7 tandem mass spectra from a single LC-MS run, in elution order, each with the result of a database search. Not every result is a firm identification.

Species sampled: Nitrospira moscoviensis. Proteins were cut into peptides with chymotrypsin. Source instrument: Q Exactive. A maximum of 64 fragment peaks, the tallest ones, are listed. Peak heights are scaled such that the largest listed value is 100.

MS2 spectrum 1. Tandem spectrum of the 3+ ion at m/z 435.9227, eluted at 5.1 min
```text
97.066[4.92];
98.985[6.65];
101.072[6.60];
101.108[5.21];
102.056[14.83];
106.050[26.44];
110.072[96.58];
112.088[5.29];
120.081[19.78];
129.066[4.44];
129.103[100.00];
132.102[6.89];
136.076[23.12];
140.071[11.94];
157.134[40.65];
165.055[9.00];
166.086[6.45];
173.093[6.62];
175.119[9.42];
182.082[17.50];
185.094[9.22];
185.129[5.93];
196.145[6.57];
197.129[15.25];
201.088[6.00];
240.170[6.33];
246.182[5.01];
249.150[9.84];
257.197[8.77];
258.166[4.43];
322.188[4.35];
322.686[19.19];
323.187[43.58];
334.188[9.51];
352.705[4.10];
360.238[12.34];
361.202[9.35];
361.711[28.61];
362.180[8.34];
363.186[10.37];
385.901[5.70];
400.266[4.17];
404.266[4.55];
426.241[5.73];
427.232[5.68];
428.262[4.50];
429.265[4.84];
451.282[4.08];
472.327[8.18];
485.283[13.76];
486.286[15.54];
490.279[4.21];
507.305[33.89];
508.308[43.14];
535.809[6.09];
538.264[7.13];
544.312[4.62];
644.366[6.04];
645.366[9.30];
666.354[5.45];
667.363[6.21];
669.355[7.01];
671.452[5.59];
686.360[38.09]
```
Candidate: no peptide assigned
Neutral mass: 1304.746 Da

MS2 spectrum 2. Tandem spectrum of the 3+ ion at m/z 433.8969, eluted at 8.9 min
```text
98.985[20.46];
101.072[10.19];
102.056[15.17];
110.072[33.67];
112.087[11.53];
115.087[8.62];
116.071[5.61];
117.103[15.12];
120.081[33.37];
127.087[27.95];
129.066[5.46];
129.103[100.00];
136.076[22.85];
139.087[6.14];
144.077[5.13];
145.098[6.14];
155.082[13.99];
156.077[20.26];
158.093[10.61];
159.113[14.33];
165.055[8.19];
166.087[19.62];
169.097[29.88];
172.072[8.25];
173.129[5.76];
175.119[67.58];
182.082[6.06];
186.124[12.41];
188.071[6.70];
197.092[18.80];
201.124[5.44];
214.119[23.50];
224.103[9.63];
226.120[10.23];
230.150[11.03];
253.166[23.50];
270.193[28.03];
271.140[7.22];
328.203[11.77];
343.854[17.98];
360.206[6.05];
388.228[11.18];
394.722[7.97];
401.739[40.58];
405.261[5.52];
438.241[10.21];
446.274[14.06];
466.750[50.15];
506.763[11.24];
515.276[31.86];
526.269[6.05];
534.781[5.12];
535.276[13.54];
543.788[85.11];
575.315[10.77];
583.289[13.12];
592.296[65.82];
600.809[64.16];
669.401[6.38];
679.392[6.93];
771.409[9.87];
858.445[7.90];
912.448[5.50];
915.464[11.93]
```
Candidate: VNGPGSGRESAIR
Posterior probability: 0.99
Alternatives: none close
PTMs: none | Monoisotopic mass: 1298.6691 Da | Neutral mass: 1298.669 Da | Peptide ends: one end was not made by the enzyme
What each peak is:
```text
98.985[20.46] none;
101.072[10.19] none;
102.056[15.17] imm(E);
110.072[33.67] none;
112.087[11.53] imm(R-NH3);
115.087[8.62] none;
116.071[5.61] none;
117.103[15.12] none;
120.081[33.37] none;
127.087[27.95] int. GP-CO;
129.066[5.46] none;
129.103[100.00] none;
136.076[22.85] none;
139.087[6.14] none;
144.077[5.13] int. NG-CO;
145.098[6.14] none;
155.082[13.99] int. GP;
156.077[20.26] none;
158.093[10.61] y1-NH3+;
159.113[14.33] none;
165.055[8.19] none;
166.087[19.62] none;
169.097[29.88] none;
172.072[8.25] int. NG;
173.129[5.76] none;
175.119[67.58] y1+;
182.082[6.06] none;
186.124[12.41] a2+;
188.071[6.70] none;
197.092[18.80] b2-NH3+;
201.124[5.44] none;
214.119[23.50] b2+;
224.103[9.63] none;
226.120[10.23] none;
230.150[11.03] none;
253.166[23.50] none;
270.193[28.03] y2-H2O+;
271.140[7.22] b3+;
328.203[11.77] none;
343.854[17.98] y10+++;
360.206[6.05] none;
388.228[11.18] none;
394.722[7.97] y7++;
401.739[40.58] none;
405.261[5.52] none;
438.241[10.21] y8++;
446.274[14.06] y4+;
466.750[50.15] y9++;
506.763[11.24] y10-NH3++;
515.276[31.86] y10++;
526.269[6.05] none;
534.781[5.12] y11-H2O++;
535.276[13.54] y11-NH3++;
543.788[85.11] y11++;
575.315[10.77] y5+;
583.289[13.12] none;
592.296[65.82] y12-NH3++;
600.809[64.16] y12++;
669.401[6.38] none;
679.392[6.93] none;
771.409[9.87] y7-NH3+;
858.445[7.90] y8-NH3+;
912.448[5.50] none;
915.464[11.93] y9-NH3+
```

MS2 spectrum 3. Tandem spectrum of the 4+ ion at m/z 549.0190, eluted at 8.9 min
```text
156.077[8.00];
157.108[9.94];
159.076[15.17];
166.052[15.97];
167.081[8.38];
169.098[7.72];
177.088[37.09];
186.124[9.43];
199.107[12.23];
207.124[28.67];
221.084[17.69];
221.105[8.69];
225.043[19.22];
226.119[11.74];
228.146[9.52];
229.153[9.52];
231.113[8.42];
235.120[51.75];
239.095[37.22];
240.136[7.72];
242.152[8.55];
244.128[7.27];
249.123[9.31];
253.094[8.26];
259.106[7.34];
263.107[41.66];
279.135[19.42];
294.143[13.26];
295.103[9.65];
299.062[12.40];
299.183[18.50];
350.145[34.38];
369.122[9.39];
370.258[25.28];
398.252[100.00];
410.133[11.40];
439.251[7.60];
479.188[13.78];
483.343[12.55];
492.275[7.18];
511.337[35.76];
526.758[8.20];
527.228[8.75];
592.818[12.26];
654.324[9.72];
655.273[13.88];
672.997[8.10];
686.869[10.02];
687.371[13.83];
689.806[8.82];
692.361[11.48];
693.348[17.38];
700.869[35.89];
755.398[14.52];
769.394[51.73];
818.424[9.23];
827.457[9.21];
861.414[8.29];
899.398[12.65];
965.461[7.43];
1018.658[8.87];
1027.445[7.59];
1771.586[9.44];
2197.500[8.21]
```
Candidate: RAAVIQSGSRASSEHPHDESA as its M+1 isotope
Posterior probability: 0.90
Alternatives: none close
PTMs: none | Monoisotopic mass: 2191.0366 Da | Neutral mass: 2192.047 Da (M+1 peak)
What each peak is:
```text
156.077[8.00] none;
157.108[9.94] none;
159.076[15.17] y2-H2O+;
166.052[15.97] none;
167.081[8.38] none;
169.098[7.72] none;
177.088[37.09] y2+;
186.124[9.43] none;
199.107[12.23] none;
207.124[28.67] none;
221.084[17.69] none;
221.105[8.69] none;
225.043[19.22] none;
226.119[11.74] none;
228.146[9.52] b2+;
229.153[9.52] none;
231.113[8.42] none;
235.120[51.75] none;
239.095[37.22] none;
240.136[7.72] none;
242.152[8.55] int. AAV;
244.128[7.27] none;
249.123[9.31] none;
253.094[8.26] none;
259.106[7.34] none;
263.107[41.66] none;
279.135[19.42] none;
294.143[13.26] none;
295.103[9.65] none;
299.062[12.40] none;
299.183[18.50] b3+;
350.145[34.38] int. PHD;
369.122[9.39] none;
370.258[25.28] a4+;
398.252[100.00] b4+;
410.133[11.40] none;
439.251[7.60] none;
479.188[13.78] int. PHDE;
483.343[12.55] a5+;
492.275[7.18] none;
511.337[35.76] b5+;
526.758[8.20] none;
527.228[8.75] none;
592.818[12.26] none;
654.324[9.72] none;
655.273[13.88] y6+;
672.997[8.10] none;
686.869[10.02] none;
687.371[13.83] none;
689.806[8.82] none;
692.361[11.48] b14-NH3++;
693.348[17.38] none;
700.869[35.89] b14++;
755.398[14.52] none;
769.394[51.73] b15++;
818.424[9.23] none;
827.457[9.21] none;
861.414[8.29] none;
899.398[12.65] none;
965.461[7.43] none;
1018.658[8.87] none;
1027.445[7.59] none;
1771.586[9.44] none;
2197.500[8.21] none
```

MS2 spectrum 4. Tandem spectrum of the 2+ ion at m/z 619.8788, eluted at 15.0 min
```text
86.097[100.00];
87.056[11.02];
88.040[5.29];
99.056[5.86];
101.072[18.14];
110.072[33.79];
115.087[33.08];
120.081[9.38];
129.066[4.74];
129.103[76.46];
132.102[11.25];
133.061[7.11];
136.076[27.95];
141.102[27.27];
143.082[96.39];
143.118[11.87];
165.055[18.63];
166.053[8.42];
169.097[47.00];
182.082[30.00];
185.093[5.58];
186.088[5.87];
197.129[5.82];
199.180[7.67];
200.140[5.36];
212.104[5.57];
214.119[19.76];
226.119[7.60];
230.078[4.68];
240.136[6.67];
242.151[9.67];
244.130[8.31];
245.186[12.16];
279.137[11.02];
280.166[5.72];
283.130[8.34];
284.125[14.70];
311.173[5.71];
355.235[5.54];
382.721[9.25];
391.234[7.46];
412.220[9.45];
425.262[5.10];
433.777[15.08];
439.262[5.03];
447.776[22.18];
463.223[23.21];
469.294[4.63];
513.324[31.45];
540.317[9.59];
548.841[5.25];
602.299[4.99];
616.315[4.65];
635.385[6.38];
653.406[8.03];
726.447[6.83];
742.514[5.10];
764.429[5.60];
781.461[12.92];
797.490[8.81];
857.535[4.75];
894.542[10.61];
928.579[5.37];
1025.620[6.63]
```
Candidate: AAAPADKKIQII
Posterior probability: 0.99
Alternatives: none close
PTMs: none | Monoisotopic mass: 1237.7394 Da | Neutral mass: 1237.743 Da | Peptide ends: one end was not made by the enzyme
What each peak is:
```text
86.097[100.00] imm(L/I);
87.056[11.02] none;
88.040[5.29] imm(D);
99.056[5.86] none;
101.072[18.14] imm(Q);
110.072[33.79] none;
115.087[33.08] a2+;
120.081[9.38] none;
129.066[4.74] none;
129.103[76.46] none;
132.102[11.25] y1+;
133.061[7.11] none;
136.076[27.95] none;
141.102[27.27] none;
143.082[96.39] b2+;
143.118[11.87] none;
165.055[18.63] none;
166.053[8.42] none;
169.097[47.00] none;
182.082[30.00] none;
185.093[5.58] none;
186.088[5.87] none;
197.129[5.82] none;
199.180[7.67] none;
200.140[5.36] none;
212.104[5.57] none;
214.119[19.76] b3+;
226.119[7.60] none;
230.078[4.68] none;
240.136[6.67] int. AAP;
242.151[9.67] none;
244.130[8.31] none;
245.186[12.16] y2+;
279.137[11.02] none;
280.166[5.72] none;
283.130[8.34] none;
284.125[14.70] int. PAD;
311.173[5.71] b4+;
355.235[5.54] y3-H2O+;
382.721[9.25] none;
391.234[7.46] none;
412.220[9.45] int. PADK;
425.262[5.10] none;
433.777[15.08] none;
439.262[5.03] none;
447.776[22.18] none;
463.223[23.21] none;
469.294[4.63] y4-NH3+;
513.324[31.45] y9++;
540.317[9.59] int. PADKK;
548.841[5.25] y10++;
602.299[4.99] none;
616.315[4.65] none;
635.385[6.38] none;
653.406[8.03] none;
726.447[6.83] none;
742.514[5.10] y6+;
764.429[5.60] none;
781.461[12.92] none;
797.490[8.81] none;
857.535[4.75] y7+;
894.542[10.61] none;
928.579[5.37] y8+;
1025.620[6.63] y9+
```

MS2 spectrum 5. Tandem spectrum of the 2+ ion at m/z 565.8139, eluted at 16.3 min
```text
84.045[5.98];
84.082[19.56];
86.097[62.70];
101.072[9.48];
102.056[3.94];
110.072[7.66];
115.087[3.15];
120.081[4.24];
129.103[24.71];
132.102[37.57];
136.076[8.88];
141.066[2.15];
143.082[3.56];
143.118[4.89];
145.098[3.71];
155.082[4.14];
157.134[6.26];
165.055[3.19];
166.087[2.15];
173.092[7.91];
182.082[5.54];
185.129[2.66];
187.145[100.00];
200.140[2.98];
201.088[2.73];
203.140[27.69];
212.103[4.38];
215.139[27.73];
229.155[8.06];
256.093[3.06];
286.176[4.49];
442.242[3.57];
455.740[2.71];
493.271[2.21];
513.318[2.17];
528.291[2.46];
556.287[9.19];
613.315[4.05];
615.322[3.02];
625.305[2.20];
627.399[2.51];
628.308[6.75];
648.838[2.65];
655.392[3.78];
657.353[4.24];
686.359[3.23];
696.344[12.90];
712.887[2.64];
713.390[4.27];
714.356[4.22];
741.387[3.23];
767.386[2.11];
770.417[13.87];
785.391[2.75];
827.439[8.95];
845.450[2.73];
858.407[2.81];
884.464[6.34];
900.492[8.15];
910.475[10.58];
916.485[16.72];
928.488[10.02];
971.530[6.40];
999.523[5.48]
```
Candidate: TLAARAADGTAL
Posterior probability: 0.99
Alternatives: none close
PTMs: none | Monoisotopic mass: 1129.6091 Da | Neutral mass: 1129.613 Da | Peptide ends: one end was not made by the enzyme
What each peak is:
```text
84.045[5.98] none;
84.082[19.56] none;
86.097[62.70] imm(L/I);
101.072[9.48] none;
102.056[3.94] none;
110.072[7.66] none;
115.087[3.15] int. AA-CO;
120.081[4.24] none;
129.103[24.71] none;
132.102[37.57] y1+;
136.076[8.88] none;
141.066[2.15] none;
143.082[3.56] int. AA;
143.118[4.89] none;
145.098[3.71] int. TA-CO;
155.082[4.14] int. TA-H2O;
157.134[6.26] none;
165.055[3.19] none;
166.087[2.15] none;
173.092[7.91] int. TA;
182.082[5.54] none;
185.129[2.66] y2-H2O+;
187.145[100.00] a2+;
200.140[2.98] none;
201.088[2.73] none;
203.140[27.69] y2+;
212.103[4.38] none;
215.139[27.73] b2+;
229.155[8.06] none;
256.093[3.06] none;
286.176[4.49] b3+;
442.242[3.57] none;
455.740[2.71] b10-H2O++;
493.271[2.21] none;
513.318[2.17] b5+;
528.291[2.46] none;
556.287[9.19] none;
613.315[4.05] none;
615.322[3.02] none;
625.305[2.20] none;
627.399[2.51] a7+;
628.308[6.75] none;
648.838[2.65] none;
655.392[3.78] b7+;
657.353[4.24] none;
686.359[3.23] none;
696.344[12.90] none;
712.887[2.64] none;
713.390[4.27] none;
714.356[4.22] none;
741.387[3.23] none;
767.386[2.11] none;
770.417[13.87] b8+;
785.391[2.75] none;
827.439[8.95] b9+;
845.450[2.73] y9+;
858.407[2.81] none;
884.464[6.34] none;
900.492[8.15] a10+;
910.475[10.58] b10-H2O+;
916.485[16.72] y10+;
928.488[10.02] b10+;
971.530[6.40] a11+;
999.523[5.48] b11+
```

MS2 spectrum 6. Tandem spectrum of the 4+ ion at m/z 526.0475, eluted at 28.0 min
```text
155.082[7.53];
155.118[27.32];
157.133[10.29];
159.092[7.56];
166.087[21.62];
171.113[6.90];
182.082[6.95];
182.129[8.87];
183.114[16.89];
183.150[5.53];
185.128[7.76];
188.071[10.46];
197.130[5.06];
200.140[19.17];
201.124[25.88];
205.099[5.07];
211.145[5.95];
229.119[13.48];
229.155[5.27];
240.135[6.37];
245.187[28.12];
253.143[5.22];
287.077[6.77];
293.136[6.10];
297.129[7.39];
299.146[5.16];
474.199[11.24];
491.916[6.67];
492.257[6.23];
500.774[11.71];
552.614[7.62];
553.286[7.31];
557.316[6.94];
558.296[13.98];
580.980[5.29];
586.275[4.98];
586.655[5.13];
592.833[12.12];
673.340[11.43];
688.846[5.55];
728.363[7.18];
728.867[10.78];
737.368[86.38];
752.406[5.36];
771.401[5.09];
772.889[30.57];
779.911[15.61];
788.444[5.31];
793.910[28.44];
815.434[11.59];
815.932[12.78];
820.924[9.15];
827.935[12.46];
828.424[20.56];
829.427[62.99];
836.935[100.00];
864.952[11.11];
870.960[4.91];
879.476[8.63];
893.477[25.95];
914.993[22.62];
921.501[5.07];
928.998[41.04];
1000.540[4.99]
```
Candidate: KAPGFGDRRKAMLEDIAIL
Posterior probability: 0.99
Alternatives: none close
PTMs: none | Monoisotopic mass: 2100.1514 Da | Neutral mass: 2100.161 Da | Peptide ends: one end was not made by the enzyme
What each peak is:
```text
155.082[7.53] int. PG;
155.118[27.32] none;
157.133[10.29] int. IA-CO;
159.092[7.56] none;
166.087[21.62] none;
171.113[6.90] none;
182.082[6.95] none;
182.129[8.87] b2-H2O+;
183.114[16.89] b2-NH3+;
183.150[5.53] none;
185.128[7.76] int. IA;
188.071[10.46] none;
197.130[5.06] none;
200.140[19.17] b2+;
201.124[25.88] int. DI-CO;
205.099[5.07] int. GF;
211.145[5.95] none;
229.119[13.48] int. DI;
229.155[5.27] none;
240.135[6.37] none;
245.187[28.12] y2+;
253.143[5.22] none;
287.077[6.77] none;
293.136[6.10] none;
297.129[7.39] none;
299.146[5.16] none;
474.199[11.24] int. PGFGD;
491.916[6.67] none;
492.257[6.23] none;
500.774[11.71] none;
552.614[7.62] none;
553.286[7.31] none;
557.316[6.94] b10++;
558.296[13.98] b6+;
580.980[5.29] none;
586.275[4.98] none;
586.655[5.13] none;
592.833[12.12] b11++;
673.340[11.43] b7+;
688.846[5.55] none;
728.363[7.18] none;
728.867[10.78] none;
737.368[86.38] none;
752.406[5.36] none;
771.401[5.09] none;
772.889[30.57] none;
779.911[15.61] none;
788.444[5.31] none;
793.910[28.44] none;
815.434[11.59] none;
815.932[12.78] none;
820.924[9.15] none;
827.935[12.46] b15-H2O++;
828.424[20.56] b15-NH3++;
829.427[62.99] b8+;
836.935[100.00] b15++;
864.952[11.11] none;
870.960[4.91] none;
879.476[8.63] none;
893.477[25.95] b16++;
914.993[22.62] none;
921.501[5.07] none;
928.998[41.04] b17++;
1000.540[4.99] none
```

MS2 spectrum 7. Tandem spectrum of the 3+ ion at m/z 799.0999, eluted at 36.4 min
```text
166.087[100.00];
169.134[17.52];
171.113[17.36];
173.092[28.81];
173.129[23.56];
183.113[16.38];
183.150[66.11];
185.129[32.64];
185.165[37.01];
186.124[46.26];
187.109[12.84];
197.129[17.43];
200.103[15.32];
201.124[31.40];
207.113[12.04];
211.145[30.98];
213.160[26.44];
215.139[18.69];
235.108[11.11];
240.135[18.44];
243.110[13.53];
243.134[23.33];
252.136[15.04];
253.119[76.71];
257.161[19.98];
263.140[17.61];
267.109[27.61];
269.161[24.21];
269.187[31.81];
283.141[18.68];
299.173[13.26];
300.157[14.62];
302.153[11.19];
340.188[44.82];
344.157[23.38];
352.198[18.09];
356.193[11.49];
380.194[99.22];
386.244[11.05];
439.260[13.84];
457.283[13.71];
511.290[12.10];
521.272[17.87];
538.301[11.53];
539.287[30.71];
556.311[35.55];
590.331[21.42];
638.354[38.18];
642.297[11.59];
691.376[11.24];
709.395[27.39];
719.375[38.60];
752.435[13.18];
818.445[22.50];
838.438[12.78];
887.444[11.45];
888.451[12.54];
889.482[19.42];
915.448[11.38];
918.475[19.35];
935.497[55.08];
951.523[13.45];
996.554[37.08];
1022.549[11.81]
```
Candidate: IVTAGNPPGQPIEVALEAGKTVSF
Posterior probability: 0.90
Alternatives: none close
PTMs: none | Monoisotopic mass: 2394.2795 Da | Neutral mass: 2394.278 Da | Peptide ends: one end was not made by the enzyme
What each peak is:
```text
166.087[100.00] y1+;
169.134[17.52] none;
171.113[17.36] none;
173.092[28.81] none;
173.129[23.56] none;
183.113[16.38] none;
183.150[66.11] none;
185.129[32.64] none;
185.165[37.01] a2+;
186.124[46.26] none;
187.109[12.84] none;
197.129[17.43] none;
200.103[15.32] none;
201.124[31.40] none;
207.113[12.04] none;
211.145[30.98] none;
213.160[26.44] b2+;
215.139[18.69] none;
235.108[11.11] y2-H2O+;
240.135[18.44] none;
243.110[13.53] int. AGN;
243.134[23.33] none;
252.136[15.04] int. PPG;
253.119[76.71] y2+;
257.161[19.98] int. AGK;
263.140[17.61] none;
267.109[27.61] none;
269.161[24.21] none;
269.187[31.81] none;
283.141[18.68] int. PGQ;
299.173[13.26] none;
300.157[14.62] int. EVA;
302.153[11.19] none;
340.188[44.82] int. PIE;
344.157[23.38] int. TAGN;
352.198[18.09] none;
356.193[11.49] none;
380.194[99.22] int. PPGQ;
386.244[11.05] int. GKTV;
439.260[13.84] int. PIEV;
457.283[13.71] none;
511.290[12.10] none;
521.272[17.87] none;
538.301[11.53] b6-H2O+;
539.287[30.71] b6-NH3+;
556.311[35.55] b6+;
590.331[21.42] int. PPGQPI;
638.354[38.18] y6+;
642.297[11.59] none;
691.376[11.24] y7-H2O+;
709.395[27.39] y7+;
719.375[38.60] none;
752.435[13.18] none;
818.445[22.50] none;
838.438[12.78] y8+;
887.444[11.45] none;
888.451[12.54] none;
889.482[19.42] none;
915.448[11.38] none;
918.475[19.35] b10-NH3+;
935.497[55.08] b10+;
951.523[13.45] y9+;
996.554[37.08] none;
1022.549[11.81] y10+
```